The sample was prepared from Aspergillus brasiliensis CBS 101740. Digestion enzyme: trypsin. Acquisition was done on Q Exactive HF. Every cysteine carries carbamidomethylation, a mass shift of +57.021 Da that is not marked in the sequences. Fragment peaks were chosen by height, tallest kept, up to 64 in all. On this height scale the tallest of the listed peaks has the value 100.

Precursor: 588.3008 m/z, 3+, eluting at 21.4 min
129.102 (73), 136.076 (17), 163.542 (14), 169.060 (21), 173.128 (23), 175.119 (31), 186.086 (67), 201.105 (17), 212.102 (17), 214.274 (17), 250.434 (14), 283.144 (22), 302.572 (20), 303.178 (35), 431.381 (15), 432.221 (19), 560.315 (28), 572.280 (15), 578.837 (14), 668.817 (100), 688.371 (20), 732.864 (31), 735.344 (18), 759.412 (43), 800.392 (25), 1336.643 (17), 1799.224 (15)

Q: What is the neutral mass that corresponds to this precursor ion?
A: The expression (m/z − 1.00728) × 3 evaluates to 1761.881 Da.

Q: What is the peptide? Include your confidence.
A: ANLKPMDSFAQKEQR (0.99)

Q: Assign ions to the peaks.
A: 668.817: y11++, 186.086: b2+, 759.412: y6+, 303.178: y2+, 732.864: y12++, 175.119: y1+, 560.315: y4+, 169.060: b2-NH3+, 688.371: y5+, 432.221: y3+, 1336.643: y11+

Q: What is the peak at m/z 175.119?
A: The peak at m/z 175.119 comes from y1+, that is, the last residue (R), charge 1+.

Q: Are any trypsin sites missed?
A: 1, located after K12.

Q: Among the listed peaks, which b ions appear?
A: b2.